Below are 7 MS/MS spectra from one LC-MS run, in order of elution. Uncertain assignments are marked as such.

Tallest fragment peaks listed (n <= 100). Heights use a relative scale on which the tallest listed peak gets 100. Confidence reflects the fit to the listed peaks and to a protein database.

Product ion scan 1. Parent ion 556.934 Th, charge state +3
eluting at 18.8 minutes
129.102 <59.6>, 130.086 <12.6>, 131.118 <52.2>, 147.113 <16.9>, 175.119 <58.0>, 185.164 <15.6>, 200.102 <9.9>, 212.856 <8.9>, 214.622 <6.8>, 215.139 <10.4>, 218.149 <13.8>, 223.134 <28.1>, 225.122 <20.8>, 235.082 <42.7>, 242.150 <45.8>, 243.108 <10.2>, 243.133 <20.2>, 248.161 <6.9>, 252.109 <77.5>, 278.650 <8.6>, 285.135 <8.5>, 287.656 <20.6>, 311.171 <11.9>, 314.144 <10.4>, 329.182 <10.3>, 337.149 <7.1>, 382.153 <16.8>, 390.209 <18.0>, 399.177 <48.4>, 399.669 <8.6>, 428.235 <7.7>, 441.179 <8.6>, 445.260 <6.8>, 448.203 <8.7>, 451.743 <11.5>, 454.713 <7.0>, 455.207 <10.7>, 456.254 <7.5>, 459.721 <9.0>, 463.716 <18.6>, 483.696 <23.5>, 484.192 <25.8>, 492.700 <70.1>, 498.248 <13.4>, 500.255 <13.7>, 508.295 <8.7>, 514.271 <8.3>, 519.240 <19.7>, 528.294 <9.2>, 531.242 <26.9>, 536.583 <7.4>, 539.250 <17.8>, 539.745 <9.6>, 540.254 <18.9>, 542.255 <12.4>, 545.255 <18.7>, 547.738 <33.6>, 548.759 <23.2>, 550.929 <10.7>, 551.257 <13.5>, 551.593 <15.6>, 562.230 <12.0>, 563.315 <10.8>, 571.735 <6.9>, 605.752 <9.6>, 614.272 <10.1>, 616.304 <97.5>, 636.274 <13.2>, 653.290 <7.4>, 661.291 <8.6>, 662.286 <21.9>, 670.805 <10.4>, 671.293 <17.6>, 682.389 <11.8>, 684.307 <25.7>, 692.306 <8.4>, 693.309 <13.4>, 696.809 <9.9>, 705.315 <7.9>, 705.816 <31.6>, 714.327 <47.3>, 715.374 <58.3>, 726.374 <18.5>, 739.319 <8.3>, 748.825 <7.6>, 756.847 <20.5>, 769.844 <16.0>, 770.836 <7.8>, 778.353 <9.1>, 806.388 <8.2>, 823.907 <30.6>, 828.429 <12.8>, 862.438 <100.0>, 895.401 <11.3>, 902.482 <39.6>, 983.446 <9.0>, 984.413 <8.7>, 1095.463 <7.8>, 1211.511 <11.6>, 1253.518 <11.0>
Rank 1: LQSIGTENTEENRR with a sodium ion in place of a proton (+21.982 Da); the site is not settled
Conf.: 90%
Labelled peaks: [(175.12, "y1"), (714.33, "y12++"), (242.15, "b2"), (705.82, "y12-NH3++"), (223.13, "y3++"), (662.29, "y11-NH3++"), (225.12, "b2-NH3"), (287.66, "y4++"), (519.24, "y13+++"), (769.84, "y13-NH3++"), (551.59, "parent-NH3+++ 13C"), (551.26, "parent-NH3+++"), (311.17, "b3-H2O"), (550.93, "parent-H2O+++"), (670.81, "y11++"), (329.18, "b3"), (614.27, "y10++"), (605.75, "y10-NH3++"), (778.35, "y13++"), (459.72, "y7++"), (278.65, "y4-H2O++"), (739.32, "b13-NH3++"), (705.32, "y12-H2O++"), (428.24, "y3-NH3"), (445.26, "y3"), (214.62, "y3-NH3++")]

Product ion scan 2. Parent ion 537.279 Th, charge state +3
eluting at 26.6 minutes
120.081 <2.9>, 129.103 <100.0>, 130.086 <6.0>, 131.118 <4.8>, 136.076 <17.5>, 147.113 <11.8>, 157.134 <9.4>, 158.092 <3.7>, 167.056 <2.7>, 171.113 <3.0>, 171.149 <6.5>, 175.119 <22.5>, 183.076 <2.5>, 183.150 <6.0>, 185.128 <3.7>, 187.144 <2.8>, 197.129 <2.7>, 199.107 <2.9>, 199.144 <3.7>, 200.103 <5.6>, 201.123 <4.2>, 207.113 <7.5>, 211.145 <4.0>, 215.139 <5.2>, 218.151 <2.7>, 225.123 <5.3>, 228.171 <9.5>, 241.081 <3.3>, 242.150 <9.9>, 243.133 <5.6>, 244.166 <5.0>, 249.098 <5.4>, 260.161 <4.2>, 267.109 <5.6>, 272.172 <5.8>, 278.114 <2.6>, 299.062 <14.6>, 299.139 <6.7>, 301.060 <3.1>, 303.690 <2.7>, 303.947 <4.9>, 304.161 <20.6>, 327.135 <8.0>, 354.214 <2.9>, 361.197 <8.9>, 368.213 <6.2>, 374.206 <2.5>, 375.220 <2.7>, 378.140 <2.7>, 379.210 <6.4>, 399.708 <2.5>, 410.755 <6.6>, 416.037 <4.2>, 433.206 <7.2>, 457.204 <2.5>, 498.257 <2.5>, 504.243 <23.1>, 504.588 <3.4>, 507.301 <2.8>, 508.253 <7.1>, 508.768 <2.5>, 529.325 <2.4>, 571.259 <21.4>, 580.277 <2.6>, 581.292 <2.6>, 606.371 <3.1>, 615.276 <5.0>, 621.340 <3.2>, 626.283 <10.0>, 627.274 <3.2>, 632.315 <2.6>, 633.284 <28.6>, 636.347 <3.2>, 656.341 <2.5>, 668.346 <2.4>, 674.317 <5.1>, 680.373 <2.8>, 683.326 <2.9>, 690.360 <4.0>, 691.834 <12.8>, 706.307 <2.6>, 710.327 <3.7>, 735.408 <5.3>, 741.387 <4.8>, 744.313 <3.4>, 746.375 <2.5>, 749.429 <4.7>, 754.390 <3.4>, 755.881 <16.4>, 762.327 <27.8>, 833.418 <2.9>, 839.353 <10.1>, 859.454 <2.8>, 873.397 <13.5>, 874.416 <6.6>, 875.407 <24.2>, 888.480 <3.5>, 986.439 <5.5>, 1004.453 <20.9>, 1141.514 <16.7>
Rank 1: ELH(+57.02)AKVEVVDEER
Conf.: 70%
Labelled peaks: [(875.41, "y7"), (175.12, "y1"), (304.16, "y2"), (433.21, "y3"), (508.25, "b4"), (368.21, "b6++"), (243.13, "b2"), (225.12, "b2-H2O"), (735.41, "b6"), (215.14, "a2"), (158.09, "y1-NH3"), (636.35, "b5"), (746.38, "y6")]

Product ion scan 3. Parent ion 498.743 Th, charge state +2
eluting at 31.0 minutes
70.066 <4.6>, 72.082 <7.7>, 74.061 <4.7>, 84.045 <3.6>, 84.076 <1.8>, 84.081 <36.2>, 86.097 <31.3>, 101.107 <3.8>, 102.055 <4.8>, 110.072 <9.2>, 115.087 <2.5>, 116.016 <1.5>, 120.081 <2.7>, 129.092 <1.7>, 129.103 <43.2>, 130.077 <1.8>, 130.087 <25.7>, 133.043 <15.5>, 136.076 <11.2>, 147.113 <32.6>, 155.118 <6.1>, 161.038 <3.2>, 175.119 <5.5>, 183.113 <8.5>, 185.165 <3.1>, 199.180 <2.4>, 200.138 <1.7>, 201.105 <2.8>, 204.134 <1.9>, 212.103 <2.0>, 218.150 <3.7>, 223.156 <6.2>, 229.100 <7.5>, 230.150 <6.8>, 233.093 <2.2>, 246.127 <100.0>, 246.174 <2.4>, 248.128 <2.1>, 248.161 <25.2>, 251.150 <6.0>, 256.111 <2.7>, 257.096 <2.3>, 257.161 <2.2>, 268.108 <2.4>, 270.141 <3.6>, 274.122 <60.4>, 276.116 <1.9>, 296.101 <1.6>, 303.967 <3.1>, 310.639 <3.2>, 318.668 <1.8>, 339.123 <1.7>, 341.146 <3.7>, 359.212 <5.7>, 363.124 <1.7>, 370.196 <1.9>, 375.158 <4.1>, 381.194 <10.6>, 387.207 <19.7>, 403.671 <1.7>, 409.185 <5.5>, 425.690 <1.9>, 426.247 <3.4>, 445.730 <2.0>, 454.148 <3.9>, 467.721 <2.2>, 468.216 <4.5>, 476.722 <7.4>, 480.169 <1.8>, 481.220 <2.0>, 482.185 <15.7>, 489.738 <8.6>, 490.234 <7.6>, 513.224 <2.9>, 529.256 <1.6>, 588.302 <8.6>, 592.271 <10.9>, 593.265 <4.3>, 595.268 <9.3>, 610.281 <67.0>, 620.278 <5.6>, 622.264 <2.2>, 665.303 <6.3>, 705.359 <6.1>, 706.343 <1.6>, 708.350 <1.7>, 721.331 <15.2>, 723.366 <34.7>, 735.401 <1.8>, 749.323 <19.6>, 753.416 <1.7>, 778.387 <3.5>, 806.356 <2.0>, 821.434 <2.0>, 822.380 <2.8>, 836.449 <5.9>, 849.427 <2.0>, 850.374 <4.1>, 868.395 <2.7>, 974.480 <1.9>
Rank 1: C(+57.02)IIPNETK and a sodium ion in place of a proton (+21.982 Da), position not fixed by the fragments
Conf.: 45%
Lower-ranked matches: C(+57.02)LIPNETK + a sodium ion in place of a proton (+21.982 Da) (site open) - 45%
The I/L forms fit the peaks equally well.
Labelled peaks, taking the likeliest candidate: [(246.13, "a2"), (610.28, "y5"), (274.12, "b2"), (129.10, "y1-H2O"), (84.08, "immonium K-NH3"), (723.37, "y6"), (147.11, "y1"), (86.10, "immonium L/I"), (130.09, "y1-NH3"), (248.16, "y2"), (387.21, "b3"), (749.32, "b6"), (133.04, "a1"), (721.33, "a6"), (592.27, "y5-H2O"), (489.74, "parent-H2O++"), (490.23, "parent-NH3++"), (230.15, "y2-H2O"), (705.36, "y6-H2O"), (836.45, "y7"), (359.21, "a3"), (74.06, "immonium T"), (70.07, "immonium P"), (850.37, "b7"), (101.11, "immonium K"), (513.22, "y4"), (822.38, "a7"), (256.11, "b2-H2O"), (212.10, "internal PN"), (706.34, "y6-NH3")]

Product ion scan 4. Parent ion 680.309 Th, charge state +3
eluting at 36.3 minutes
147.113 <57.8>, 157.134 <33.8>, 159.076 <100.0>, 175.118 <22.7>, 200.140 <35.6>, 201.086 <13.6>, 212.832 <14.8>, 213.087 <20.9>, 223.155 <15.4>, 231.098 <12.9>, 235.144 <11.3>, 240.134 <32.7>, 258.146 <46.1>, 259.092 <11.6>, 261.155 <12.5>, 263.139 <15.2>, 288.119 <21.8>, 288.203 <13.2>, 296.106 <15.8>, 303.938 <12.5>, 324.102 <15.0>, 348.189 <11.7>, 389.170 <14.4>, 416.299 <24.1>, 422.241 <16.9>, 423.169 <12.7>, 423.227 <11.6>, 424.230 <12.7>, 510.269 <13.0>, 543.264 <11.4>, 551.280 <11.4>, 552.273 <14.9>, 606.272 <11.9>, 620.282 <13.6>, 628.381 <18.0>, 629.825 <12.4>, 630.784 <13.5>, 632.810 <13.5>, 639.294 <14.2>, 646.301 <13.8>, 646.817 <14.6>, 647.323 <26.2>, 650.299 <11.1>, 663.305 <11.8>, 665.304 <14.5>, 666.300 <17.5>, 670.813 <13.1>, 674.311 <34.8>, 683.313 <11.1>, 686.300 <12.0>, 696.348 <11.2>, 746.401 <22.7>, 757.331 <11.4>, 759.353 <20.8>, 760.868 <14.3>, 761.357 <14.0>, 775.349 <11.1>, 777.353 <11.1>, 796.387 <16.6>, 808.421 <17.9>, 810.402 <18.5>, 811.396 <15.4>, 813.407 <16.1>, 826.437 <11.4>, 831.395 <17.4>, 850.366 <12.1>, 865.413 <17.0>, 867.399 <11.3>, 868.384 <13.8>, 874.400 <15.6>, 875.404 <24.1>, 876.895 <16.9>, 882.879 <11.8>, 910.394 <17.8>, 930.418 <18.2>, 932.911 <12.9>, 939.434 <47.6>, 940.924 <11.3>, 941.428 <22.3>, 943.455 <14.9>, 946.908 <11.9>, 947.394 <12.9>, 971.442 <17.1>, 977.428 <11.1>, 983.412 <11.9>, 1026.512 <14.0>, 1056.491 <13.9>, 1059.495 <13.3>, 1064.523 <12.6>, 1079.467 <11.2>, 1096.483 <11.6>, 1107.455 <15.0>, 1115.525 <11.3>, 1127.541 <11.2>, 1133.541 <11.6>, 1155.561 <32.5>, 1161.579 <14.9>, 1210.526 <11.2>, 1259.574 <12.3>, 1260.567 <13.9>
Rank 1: SAETEKEMATMKEEFQK with a sodium ion in place of a proton (+21.982 Da) (unlocalised)
Conf.: 90%
Labelled peaks: [(159.08, "b2"), (147.11, "y1"), (258.15, "y2-NH3"), (674.31, "parent-H2O+++"), (941.43, "y15++ 13C"), (288.12, "b3"), (422.24, "y3"), (389.17, "b4"), (761.36, "y12++"), (646.30, "b6"), (946.91, "b16++"), (882.88, "b15++"), (1133.54, "y9"), (551.28, "y4"), (757.33, "b7-H2O"), (1115.53, "y9-H2O"), (867.40, "y14-H2O++"), (940.92, "y15++"), (775.35, "b7"), (977.43, "b9")]

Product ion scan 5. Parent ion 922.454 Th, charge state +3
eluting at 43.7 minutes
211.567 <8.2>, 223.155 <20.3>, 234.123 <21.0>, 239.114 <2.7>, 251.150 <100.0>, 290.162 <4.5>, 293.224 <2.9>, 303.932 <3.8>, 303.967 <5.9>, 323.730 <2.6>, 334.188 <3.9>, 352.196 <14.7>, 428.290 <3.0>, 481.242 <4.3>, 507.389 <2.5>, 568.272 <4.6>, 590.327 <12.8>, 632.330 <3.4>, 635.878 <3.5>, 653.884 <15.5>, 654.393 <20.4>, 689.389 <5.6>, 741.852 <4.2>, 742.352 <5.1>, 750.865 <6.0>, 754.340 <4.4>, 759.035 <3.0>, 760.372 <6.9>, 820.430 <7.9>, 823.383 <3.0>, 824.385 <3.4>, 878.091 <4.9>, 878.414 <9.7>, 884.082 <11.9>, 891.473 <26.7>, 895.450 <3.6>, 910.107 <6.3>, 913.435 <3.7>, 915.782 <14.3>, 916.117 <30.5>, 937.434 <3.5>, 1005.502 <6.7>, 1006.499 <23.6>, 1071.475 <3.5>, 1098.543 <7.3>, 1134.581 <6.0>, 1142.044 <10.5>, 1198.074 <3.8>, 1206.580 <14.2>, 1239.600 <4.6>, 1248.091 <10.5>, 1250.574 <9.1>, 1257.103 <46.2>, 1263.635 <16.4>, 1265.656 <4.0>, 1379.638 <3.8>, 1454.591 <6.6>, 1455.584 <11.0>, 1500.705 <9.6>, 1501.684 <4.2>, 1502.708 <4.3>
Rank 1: LHTESGEFSRQLDEKDAMVSQLSR as its M+2 isotope
Conf.: 99%
Labelled peaks: [(251.15, "b2"), (1257.10, "y22++"), (916.12, "parent-NH3+++"), (891.47, "y8"), (1006.50, "y9"), (223.16, "a2"), (1263.64, "y11"), (352.20, "b3"), (915.78, "parent-H2O+++"), (1206.58, "y21++"), (590.33, "y5"), (1248.09, "y22-H2O++"), (1142.04, "y20++"), (1500.71, "b13"), (820.43, "y7"), (1098.54, "y19++"), (1005.50, "y17++"), (750.87, "b13++"), (1134.58, "y10"), (689.39, "y6"), (742.35, "b13-NH3++"), (568.27, "b5"), (754.34, "b7"), (481.24, "b4"), (741.85, "b13-H2O++"), (334.19, "b3-H2O"), (1198.07, "y21-NH3++"), (632.33, "y11++"), (239.11, "internal HT")]

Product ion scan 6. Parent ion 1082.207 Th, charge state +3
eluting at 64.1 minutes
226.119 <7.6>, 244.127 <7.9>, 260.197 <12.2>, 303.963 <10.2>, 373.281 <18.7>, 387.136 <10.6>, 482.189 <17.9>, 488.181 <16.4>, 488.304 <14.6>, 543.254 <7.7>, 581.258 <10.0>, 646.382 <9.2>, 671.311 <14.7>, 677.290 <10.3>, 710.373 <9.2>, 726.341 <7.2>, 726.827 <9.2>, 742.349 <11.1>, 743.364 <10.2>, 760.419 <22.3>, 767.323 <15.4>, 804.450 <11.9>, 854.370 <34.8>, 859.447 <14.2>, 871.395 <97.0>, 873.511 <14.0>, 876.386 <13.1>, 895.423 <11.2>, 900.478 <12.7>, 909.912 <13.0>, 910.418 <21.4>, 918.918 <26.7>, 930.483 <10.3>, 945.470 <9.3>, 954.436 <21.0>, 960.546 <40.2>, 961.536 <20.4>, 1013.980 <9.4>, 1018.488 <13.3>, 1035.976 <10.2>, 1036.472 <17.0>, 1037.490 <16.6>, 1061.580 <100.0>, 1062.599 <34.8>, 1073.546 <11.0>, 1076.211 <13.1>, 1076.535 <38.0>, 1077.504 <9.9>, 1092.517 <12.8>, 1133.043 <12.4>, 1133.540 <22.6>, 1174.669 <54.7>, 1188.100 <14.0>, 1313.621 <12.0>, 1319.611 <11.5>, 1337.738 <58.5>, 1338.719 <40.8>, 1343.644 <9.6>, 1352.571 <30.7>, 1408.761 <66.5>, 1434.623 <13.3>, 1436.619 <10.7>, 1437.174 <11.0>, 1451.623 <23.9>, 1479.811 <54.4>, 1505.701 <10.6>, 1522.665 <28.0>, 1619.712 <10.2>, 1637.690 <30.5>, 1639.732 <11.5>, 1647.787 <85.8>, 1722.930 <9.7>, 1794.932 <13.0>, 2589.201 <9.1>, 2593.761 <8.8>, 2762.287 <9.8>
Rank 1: QREEQAEPD(-18.01)GTEVADKAAYLTSLNSADLLK
Conf.: 70%
Lower-ranked matches: QREEQAEPDGT(-18.01)EVADKAAYLTSLNSADLLK - 10%; QREEQAEPDGTE(-18.01)VADKAAYLTSLNSADLLK - 5%
Localization is not certain.
Labelled peaks, taking the likeliest candidate: [(1061.58, "y10"), (871.40, "b7"), (1408.76, "y13"), (1337.74, "y12"), (1174.67, "y11"), (1479.81, "y14"), (960.55, "y9"), (1076.54, "parent-NH3+++"), (854.37, "b7-NH3"), (1352.57, "b12"), (1637.69, "b15"), (1522.67, "b14"), (918.92, "b17++"), (1451.62, "b13"), (760.42, "y7"), (910.42, "b17-NH3++"), (954.44, "b18++"), (373.28, "y3"), (482.19, "internal PD(-18.01)GTE"), (1036.47, "b19++ 13C"), (671.31, "b5"), (488.30, "y4"), (873.51, "y8"), (1434.62, "b13-NH3"), (1076.21, "parent-H2O+++"), (909.91, "b17-H2O++"), (1092.52, "b20++"), (260.20, "y2"), (804.45, "y15++"), (742.35, "b6"), (1619.71, "b15-H2O"), (1035.98, "b19++"), (581.26, "internal PD(-18.01)GTEV"), (1722.93, "y16"), (1343.64, "b25++"), (646.38, "y6"), (244.13, "internal DK"), (543.25, "b4")]

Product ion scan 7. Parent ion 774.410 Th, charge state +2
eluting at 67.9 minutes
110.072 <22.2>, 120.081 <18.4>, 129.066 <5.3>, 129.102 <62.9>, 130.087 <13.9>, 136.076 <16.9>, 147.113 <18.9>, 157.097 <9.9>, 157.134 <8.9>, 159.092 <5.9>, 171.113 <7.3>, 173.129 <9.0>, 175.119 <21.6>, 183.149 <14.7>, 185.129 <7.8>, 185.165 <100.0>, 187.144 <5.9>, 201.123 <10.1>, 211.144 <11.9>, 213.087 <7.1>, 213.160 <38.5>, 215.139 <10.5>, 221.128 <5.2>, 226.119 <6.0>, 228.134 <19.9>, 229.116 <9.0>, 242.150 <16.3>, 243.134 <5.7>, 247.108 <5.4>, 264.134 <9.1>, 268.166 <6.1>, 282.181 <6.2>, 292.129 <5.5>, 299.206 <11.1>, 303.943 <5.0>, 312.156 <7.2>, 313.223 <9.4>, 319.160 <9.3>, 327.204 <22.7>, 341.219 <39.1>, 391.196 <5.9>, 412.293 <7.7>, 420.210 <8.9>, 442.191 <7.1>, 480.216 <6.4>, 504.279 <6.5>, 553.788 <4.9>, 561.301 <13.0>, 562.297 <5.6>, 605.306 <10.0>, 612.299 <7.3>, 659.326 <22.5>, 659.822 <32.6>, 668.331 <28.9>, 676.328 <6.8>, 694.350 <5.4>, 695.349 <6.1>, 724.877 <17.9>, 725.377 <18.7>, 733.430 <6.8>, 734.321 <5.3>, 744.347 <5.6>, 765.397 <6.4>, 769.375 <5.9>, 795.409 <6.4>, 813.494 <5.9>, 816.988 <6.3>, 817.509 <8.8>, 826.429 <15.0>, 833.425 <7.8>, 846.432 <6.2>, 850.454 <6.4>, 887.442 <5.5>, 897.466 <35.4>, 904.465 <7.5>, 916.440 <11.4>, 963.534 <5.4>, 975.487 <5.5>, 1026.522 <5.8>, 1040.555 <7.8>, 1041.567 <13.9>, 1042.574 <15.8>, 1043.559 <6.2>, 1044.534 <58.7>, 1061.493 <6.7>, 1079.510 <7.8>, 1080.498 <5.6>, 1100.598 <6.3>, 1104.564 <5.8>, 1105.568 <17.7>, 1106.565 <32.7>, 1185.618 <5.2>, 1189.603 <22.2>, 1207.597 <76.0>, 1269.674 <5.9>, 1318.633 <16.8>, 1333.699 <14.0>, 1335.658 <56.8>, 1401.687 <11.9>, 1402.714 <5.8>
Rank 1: VIQYFATIAVTGDK plus a sodium ion in place of a proton (+21.982 Da), site not determined
Conf.: 90%
Labelled peaks: [(185.17, "a2"), (1207.60, "y11"), (129.10, "y1-H2O"), (1044.53, "y10"), (1335.66, "y12"), (341.22, "b3"), (213.16, "b2"), (897.47, "y9"), (659.82, "y12-NH3++"), (668.33, "y12++"), (659.33, "y12-H2O++"), (147.11, "y1"), (725.38, "y7"), (120.08, "immonium F"), (724.88, "y13++"), (136.08, "immonium Y"), (1318.63, "y12-NH3"), (242.15, "internal IQ"), (826.43, "y8"), (130.09, "y1-NH3"), (215.14, "internal TI"), (201.12, "internal VT"), (313.22, "a3"), (264.13, "internal QY-CO"), (173.13, "internal VT-CO"), (157.13, "internal IA-CO"), (185.13, "internal IA"), (171.11, "internal AV"), (612.30, "y6"), (442.19, "y4"), (504.28, "b4"), (765.40, "parent-H2O++"), (187.14, "internal TI-CO"), (1026.52, "y10-H2O"), (292.13, "internal QY")]

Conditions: In terms of species, the sample is from Mus musculus. Digestion enzyme: trypsin. For these measurements the instrument was Q Exactive HF and fragmentation was done by HCD.